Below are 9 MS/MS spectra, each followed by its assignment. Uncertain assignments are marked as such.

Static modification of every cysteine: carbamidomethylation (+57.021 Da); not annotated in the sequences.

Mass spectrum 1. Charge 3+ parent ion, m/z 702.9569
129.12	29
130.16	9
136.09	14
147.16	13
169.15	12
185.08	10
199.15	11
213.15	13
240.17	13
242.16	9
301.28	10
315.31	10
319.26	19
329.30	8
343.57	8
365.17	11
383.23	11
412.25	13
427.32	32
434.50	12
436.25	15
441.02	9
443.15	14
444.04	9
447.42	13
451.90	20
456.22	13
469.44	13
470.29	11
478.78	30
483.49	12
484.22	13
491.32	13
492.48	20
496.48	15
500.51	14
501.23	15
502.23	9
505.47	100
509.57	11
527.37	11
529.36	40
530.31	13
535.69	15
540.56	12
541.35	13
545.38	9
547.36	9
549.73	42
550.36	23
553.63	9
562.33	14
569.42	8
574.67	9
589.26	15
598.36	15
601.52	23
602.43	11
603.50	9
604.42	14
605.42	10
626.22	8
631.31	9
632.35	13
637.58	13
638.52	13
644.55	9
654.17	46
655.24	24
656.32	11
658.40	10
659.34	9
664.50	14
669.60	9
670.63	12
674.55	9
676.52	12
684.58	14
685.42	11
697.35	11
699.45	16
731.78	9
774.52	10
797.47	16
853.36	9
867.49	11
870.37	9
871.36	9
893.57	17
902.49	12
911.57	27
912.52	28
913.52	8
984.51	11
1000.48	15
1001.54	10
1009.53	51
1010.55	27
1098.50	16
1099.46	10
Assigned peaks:
y9^2 505.47
y9 1009.53
b9^2 549.73
y5 529.36
b7-H2O^2 427.32
y1-H2O 129.12
y8 912.52
y9-H3PO4 911.57
y9 M+1 1010.55
y3 319.26
y7 797.47
y7-H3PO4 699.45
b9 1098.50
b10^2 or y6-H3PO4 598.36
b7^2 436.25
b9-H3PO4 1000.48
b5-H3PO4 or b10-H2O^2 589.26
y10^2 562.33
y1 147.16
y5 M+1 530.31
parent-H3PO4^3 670.63
b2-NH3 199.15
b8 984.51
b9 M+1 1099.46
y3-H2O 301.28
b9-H3PO4 M+1 1001.54
b7 871.36
b7-H2O 853.36
y8 M+1 913.52
Candidate: KSHS[Phospho]S[Phospho]PSLNPDTS[Phospho]PITAK
How sure: 35%
Could also be: KS[Phospho]HSS[Phospho]PSLNPDTS[Phospho]PITAK (confidence 25%); KSHS[Phospho]S[Phospho]PSLNPDT[Phospho]SPITAK (confidence 10%); KS[Phospho]HS[Phospho]SPSLNPDTS[Phospho]PITAK (confidence 10%)
Localization is not certain.

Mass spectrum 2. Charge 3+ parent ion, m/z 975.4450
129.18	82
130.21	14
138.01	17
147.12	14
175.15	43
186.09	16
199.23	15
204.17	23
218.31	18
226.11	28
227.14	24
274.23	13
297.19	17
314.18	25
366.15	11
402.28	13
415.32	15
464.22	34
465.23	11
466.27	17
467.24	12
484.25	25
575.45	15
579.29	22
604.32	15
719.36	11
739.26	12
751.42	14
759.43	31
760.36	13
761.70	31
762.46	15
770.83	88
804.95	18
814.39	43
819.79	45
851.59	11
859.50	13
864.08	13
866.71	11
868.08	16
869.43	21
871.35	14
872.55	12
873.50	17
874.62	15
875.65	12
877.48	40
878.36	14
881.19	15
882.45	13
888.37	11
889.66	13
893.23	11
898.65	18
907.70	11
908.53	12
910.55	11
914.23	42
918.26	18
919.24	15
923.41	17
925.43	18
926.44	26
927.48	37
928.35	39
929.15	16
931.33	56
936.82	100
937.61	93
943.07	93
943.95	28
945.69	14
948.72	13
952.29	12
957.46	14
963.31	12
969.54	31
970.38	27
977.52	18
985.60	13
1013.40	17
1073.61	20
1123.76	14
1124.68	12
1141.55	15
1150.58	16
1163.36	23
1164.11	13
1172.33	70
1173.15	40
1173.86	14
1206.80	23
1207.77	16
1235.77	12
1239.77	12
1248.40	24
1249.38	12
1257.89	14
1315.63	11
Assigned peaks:
y18^2 936.82
parent-H3PO4^3 943.07
y23^2 1172.33
y1 175.15
y8 914.23
y4 464.22
parent-H2O^3 969.54
b3 314.18
b5-H3PO4 484.25
y24-H3PO4^2 1206.80
y5 579.29
b3-NH3 297.19
y9 1013.40
b2 186.09
y10 1150.58
b4 415.32
b23^2 1173.86
y7 751.42
y22^2 1123.76
y4 M+1 465.23
Candidate: ANKTS[Phospho]PTSGEGARPGGIIHVYGDDSSDR
How sure: 90%
Monoisotopic mass: 2923.3098 Da | Protein: C-Jun-amino-terminal kinase-interacting protein 3 (MAPK8IP3, Q9UPT6)

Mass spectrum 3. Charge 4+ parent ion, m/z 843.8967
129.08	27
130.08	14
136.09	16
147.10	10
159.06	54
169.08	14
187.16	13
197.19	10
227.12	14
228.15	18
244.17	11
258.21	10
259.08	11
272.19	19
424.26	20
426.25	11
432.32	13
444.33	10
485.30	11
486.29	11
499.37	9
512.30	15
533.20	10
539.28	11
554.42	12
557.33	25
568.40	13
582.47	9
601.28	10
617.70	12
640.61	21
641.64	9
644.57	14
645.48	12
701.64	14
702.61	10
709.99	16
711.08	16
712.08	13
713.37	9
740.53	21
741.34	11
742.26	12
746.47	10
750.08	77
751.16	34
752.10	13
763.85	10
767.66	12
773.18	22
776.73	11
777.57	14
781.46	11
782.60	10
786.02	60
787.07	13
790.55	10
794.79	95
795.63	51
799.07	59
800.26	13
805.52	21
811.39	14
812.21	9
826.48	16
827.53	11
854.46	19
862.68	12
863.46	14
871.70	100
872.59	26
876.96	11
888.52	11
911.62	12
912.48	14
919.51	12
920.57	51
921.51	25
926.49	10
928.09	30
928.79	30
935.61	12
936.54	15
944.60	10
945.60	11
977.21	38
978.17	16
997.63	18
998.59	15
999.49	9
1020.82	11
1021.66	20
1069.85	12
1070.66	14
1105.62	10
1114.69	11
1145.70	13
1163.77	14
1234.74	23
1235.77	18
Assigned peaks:
y15-H3PO4^2 871.70
y13-H3PO4^2 or y12^2 750.08
y13^2 799.07
imm. W 159.06
y15^2 920.57
y16^2 977.21
y16-H3PO4^2 928.09
y4 557.33
b12 1234.74
b4 424.26
y2 272.19
b2 228.15
b12 M+1 1235.77
y14^2 863.46
b11 1163.77
b9 935.61
b14^2 767.66
y7 888.52
y4-H2O 539.28
y18^2 1105.62
b11^2 582.47
Candidate: KVPVPEGLDLDAWINEPLSDS[Phospho]ESEDERPR
How sure: 65%
Could also be: KVPVPEGLDLDAWINEPLS[Phospho]DSESEDERPR (confidence 25%); KVPVPEGLDLDAWINEPLSDSES[Phospho]EDERPR (confidence 10%)
Localization is not certain.
Protein: AP-3 complex subunit delta-1 (AP3D1, O14617)

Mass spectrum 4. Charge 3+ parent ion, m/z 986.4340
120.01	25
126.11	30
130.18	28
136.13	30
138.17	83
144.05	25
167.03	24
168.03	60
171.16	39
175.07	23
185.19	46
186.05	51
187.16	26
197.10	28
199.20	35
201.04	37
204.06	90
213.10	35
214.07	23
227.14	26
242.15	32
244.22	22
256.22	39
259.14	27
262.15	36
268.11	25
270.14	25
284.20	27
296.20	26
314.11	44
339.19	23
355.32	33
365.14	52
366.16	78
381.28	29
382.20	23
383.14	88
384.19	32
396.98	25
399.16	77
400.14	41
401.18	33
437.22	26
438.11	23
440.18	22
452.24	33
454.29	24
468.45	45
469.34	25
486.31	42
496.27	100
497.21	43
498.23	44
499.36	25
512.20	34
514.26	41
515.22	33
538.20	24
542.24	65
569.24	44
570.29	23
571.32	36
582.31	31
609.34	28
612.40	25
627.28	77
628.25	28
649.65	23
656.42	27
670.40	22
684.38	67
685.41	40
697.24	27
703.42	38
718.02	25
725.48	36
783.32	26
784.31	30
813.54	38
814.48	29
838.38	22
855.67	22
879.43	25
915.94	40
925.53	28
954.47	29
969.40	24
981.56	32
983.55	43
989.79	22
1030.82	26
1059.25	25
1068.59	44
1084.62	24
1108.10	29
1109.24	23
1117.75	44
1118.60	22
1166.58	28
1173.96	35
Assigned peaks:
b4-H2O 383.14
y3 399.16
b6 627.28
b7 or y6 684.38
y5 569.24
y4 498.23
b3 314.11
y9 983.55
b5 514.26
y2 262.15
b2 213.10
b4-H2O M+1 384.19
b6-H2O 609.34
b6 M+1 628.25
b8 783.32
y1 175.07
Candidate: DPTSLLGVLQAEADS[Phospho]TS[Phospho]EGLEDAVHSR
How sure: 45%
Could also be: DPTSLLGVLQAEADST[Phospho]S[Phospho]EGLEDAVHSR (confidence 35%); DPTSLLGVLQAEADS[Phospho]T[Phospho]SEGLEDAVHSR (confidence 20%)
Localization is not certain.
Protein: Inverted formin-2 (INF2, Q27J81)

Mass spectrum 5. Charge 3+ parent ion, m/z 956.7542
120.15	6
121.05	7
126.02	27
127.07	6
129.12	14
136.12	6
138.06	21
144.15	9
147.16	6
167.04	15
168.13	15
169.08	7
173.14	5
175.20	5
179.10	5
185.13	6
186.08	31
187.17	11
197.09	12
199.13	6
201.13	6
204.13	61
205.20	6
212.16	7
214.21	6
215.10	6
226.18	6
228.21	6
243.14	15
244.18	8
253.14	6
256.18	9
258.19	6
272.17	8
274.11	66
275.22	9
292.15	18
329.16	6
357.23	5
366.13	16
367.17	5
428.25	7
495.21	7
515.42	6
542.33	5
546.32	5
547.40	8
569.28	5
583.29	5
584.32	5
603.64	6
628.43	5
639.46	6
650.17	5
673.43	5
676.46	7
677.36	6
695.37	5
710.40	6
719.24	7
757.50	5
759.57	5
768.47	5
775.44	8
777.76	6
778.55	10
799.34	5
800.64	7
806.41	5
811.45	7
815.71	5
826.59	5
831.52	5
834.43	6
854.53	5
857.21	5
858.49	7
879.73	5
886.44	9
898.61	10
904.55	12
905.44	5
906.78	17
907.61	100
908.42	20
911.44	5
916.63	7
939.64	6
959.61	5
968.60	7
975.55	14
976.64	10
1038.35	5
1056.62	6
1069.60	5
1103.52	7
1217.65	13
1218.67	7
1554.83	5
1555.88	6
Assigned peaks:
b5^2 or y5^2 274.11
y16^2 906.78
y9 975.55
y1-H2O 129.12
y11 1217.65
y8 904.55
y9 M+1 976.64
b17-H3PO4^2 898.61
y8-H2O 886.44
y5 547.40
y7 775.44
y6 676.46
y11 M+1 1218.67
y10 1103.52
y1 147.16
b2-H2O 226.18
y2-H2O 228.21
b16-H3PO4^2 834.43
y7-H2O 757.50
b5 546.32
y8 M+1 905.44
Candidate: QDKSSGAS[Phospho]SES[Phospho]VQTVNQAEVESLTVK
How sure: 20%
Could also be: QDKS[Phospho]SGASSES[Phospho]VQTVNQAEVESLTVK (confidence 15%); QDKSS[Phospho]GASSES[Phospho]VQTVNQAEVESLTVK (confidence 10%); QDKSSGASS[Phospho]ES[Phospho]VQTVNQAEVESLTVK (confidence 10%)
Localization is not certain.

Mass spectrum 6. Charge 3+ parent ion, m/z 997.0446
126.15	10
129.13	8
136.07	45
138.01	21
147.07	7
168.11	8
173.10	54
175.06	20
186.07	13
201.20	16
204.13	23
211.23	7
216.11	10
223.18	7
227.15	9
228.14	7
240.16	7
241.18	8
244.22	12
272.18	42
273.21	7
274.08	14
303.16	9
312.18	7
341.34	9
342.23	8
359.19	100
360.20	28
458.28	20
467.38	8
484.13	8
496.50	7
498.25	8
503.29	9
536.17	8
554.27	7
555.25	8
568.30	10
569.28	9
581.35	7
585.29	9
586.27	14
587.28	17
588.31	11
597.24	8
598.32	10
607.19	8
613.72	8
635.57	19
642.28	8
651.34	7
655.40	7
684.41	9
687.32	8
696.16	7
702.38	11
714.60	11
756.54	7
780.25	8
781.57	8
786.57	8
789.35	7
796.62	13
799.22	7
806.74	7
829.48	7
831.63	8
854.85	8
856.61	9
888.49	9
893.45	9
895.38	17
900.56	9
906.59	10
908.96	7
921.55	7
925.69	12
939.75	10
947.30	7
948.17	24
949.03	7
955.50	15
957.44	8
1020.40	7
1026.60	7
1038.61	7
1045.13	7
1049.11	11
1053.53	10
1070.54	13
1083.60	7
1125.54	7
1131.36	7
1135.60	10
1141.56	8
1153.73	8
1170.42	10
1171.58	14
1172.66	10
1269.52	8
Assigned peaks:
y3 359.19
a2 173.10
imm. Y 136.07
y2 272.18
y3 M+1 360.20
y4 458.28
y1 175.06
y5 587.28
b2 201.20
y18^2 1049.11
y6 702.38
b21-H2O^2 1135.60
y11^2 or y6-H2O 684.41
b5 503.29
b9 893.45
y11-H3PO4 1269.52
b13-H2O^2 642.28
b8-NH3 789.35
b11-H2O 1125.54
b13^2 651.34
Candidate: SISQSSTDSYSSAASYTDS[Phospho]S[Phospho]DDEVSPR
How sure: 25%
Could also be: SISQSSTDSYSSAASYT[Phospho]DSS[Phospho]DDEVSPR (confidence 15%); SISQSSTDSYSSAASYT[Phospho]DS[Phospho]SDDEVSPR (confidence 15%)
Localization is not certain.

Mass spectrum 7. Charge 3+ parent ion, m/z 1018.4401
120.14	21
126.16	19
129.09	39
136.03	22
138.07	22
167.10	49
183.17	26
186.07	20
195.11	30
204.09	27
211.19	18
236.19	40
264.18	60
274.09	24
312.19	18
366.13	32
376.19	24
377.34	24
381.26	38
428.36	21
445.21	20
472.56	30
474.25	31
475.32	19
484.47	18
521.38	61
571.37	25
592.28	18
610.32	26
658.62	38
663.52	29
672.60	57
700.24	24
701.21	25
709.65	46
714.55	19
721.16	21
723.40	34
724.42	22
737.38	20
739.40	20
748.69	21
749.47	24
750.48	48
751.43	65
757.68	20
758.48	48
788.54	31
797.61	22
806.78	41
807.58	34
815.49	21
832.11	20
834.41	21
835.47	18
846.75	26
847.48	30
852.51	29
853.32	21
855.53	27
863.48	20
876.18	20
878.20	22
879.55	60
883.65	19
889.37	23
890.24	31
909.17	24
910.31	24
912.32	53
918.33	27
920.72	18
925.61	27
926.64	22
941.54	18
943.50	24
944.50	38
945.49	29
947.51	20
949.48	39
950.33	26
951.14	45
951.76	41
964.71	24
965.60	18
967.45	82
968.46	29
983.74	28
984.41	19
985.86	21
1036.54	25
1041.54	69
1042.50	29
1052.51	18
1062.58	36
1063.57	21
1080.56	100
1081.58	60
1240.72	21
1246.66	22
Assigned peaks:
b9 1080.56
b8 967.45
y9 1041.54
y9^2 521.38
b9 M+1 1081.58
y13^2 758.48
y6 750.48
b8-H2O 949.48
y1-H2O 129.09
y17^3 658.62
y8 944.50
y3 381.26
b9-H2O 1062.58
b6 723.40
b3 366.13
y7 847.48
y9 M+1 1042.50
y8 M+1 945.49
b7 852.51
b8 M+1 968.46
y15^2 855.53
b5 610.32
b8-H2O M+1 950.33
y9-H3PO4 943.50
y7-H3PO4 749.47
b11-H3PO4 1246.66
b9-H2O M+1 1063.57
b7-H2O 834.41
b13-H3PO4^2 or b12^2 721.16
parent-H3PO4^3 985.86
b2-H2O 211.19
b8^2 484.47
b5-H2O 592.28
a9 or y19-H3PO4^2 1052.51
Candidate: EVHDELEDLPS[Phospho]PPPPLS[Phospho]PPPTTS[Phospho]PHK
How sure: 90%
Could also be: EVHDELEDLPS[Phospho]PPPPLS[Phospho]PPPTT[Phospho]SPHK (confidence 5%)
Localization is not certain.
Monoisotopic mass: 3052.2909 Da | Protein: Gephyrin (GPHN, Q9NQX3)

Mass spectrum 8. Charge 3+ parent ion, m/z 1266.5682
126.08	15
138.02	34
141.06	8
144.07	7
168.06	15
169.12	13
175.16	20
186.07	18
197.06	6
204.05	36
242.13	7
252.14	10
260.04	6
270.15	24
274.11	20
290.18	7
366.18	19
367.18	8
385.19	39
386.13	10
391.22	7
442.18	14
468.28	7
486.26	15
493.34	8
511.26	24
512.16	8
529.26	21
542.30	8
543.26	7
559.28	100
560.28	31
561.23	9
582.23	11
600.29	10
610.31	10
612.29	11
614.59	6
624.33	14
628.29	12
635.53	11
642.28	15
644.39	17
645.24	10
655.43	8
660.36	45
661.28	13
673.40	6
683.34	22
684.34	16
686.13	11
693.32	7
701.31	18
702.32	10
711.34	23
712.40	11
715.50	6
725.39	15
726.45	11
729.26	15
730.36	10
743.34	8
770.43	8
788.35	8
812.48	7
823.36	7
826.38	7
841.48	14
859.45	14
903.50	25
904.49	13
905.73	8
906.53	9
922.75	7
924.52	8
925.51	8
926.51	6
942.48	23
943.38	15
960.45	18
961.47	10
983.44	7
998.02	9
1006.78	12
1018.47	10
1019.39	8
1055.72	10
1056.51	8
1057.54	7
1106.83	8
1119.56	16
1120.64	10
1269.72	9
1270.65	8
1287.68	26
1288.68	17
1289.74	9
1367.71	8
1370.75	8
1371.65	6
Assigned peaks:
y5 559.28
y6 660.36
y5 M+1 560.28
y13 1287.68
y9 903.50
b6-H2O 511.26
b11-H2O 942.48
b8-H2O 683.34
b6 529.26
y1 175.16
b11 960.45
b8 701.31
y13 M+1 1288.68
b7 or y13^2 644.39
y11 1119.56
b11-H2O M+1 943.38
b10-H2O 841.48
b10 859.45
y9 M+1 904.49
y6 M+1 661.28
y21-H3PO4^2 or y20^2 1006.78
y21^2 1055.72
y11 M+1 1120.64
y10 1018.47
b8 M+1 702.32
b11 M+1 961.47
b2-H2O 141.06
y5-NH3 542.30
b9 788.35
y14-H3PO4 or y29-H3PO4^2 1370.75
b6-H2O M+1 512.16
y10 M+1 1019.39
b9-H2O 770.43
y23-H3PO4^2 1106.83
y3 391.22
b3-H2O 242.13
y2 290.18
y19-H3PO4^2 922.75
b3 260.04
Candidate: SATPATDGSATPATDGSVTPATDGSIT[Phospho]PATDGSVTPATDR
How sure: 30%
Could also be: SATPATDGSATPATDGSVT[Phospho]PATDGSITPATDGSVTPATDR (confidence 30%); SATPATDGSATPATDGSVTPAT[Phospho]DGSITPATDGSVTPATDR (confidence 15%); SATPATDGSATPATDGSVTPATDGS[Phospho]ITPATDGSVTPATDR (confidence 10%)
Localization is not certain.
Protein: CaM kinase-like vesicle-associated protein (CAMKV, Q8NCB2)

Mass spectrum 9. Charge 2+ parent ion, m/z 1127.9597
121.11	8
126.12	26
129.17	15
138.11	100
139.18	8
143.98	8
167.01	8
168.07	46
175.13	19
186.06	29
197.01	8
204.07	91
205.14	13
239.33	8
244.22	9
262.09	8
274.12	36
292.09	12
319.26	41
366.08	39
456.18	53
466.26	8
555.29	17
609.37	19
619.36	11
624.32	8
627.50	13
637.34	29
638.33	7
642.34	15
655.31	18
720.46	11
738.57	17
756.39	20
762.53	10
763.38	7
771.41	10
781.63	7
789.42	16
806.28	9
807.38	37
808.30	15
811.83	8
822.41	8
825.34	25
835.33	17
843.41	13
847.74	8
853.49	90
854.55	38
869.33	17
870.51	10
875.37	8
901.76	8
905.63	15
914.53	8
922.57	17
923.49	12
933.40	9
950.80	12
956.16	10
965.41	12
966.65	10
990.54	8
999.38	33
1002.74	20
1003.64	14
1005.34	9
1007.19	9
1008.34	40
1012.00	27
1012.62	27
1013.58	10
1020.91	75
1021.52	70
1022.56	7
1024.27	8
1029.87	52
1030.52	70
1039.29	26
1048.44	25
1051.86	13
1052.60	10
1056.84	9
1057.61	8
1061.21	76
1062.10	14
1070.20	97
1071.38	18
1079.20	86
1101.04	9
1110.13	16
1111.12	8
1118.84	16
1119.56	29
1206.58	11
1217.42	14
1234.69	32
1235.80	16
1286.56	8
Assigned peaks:
y8 853.49
parent-H3PO4^2 1079.20
y4 456.18
y3 319.26
y8 M+1 854.55
b14^2 807.38
y12-H3PO4 1234.69
b6-H2O 637.34
b8-H3PO4 825.34
y7 or b7 756.39
y1 175.13
b6 655.31
b9-H3PO4 or y9-H3PO4 922.57
y5 555.29
y12-H3PO4 M+1 1235.80
y6 642.34
a6 627.50
y2-H2O 244.22
y6-H2O 624.32
y2 262.09
y17-H3PO4^2 914.53
b6-H2O M+1 638.33
Candidate: ESLSTHTS[Phospho]PSQS[Phospho]PNSVHGSR
How sure: 35%
Could also be: ESLSTHT[Phospho]SPSQS[Phospho]PNSVHGSR (confidence 30%); ESLSTHTSPS[Phospho]QS[Phospho]PNSVHGSR (confidence 15%); ESLSTHTS[Phospho]PSQSPNS[Phospho]VHGSR (confidence 5%)
Localization is not certain.
Protein: Rabenosyn-5 (RBSN, Q9H1K0)

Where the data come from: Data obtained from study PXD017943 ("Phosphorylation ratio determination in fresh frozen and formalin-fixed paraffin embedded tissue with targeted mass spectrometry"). The material is from Homo sapiens. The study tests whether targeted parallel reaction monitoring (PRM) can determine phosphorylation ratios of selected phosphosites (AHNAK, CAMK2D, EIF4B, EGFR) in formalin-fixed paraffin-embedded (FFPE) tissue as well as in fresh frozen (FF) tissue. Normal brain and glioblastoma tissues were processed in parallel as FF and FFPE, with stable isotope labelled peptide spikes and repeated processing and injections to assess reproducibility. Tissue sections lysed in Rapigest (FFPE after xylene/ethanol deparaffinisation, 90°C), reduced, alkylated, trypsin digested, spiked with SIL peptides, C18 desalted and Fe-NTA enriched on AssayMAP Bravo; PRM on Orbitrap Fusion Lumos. Instrument for these spectra: Orbitrap Fusion Lumos. Fragment tolerance: 0.5 m/z.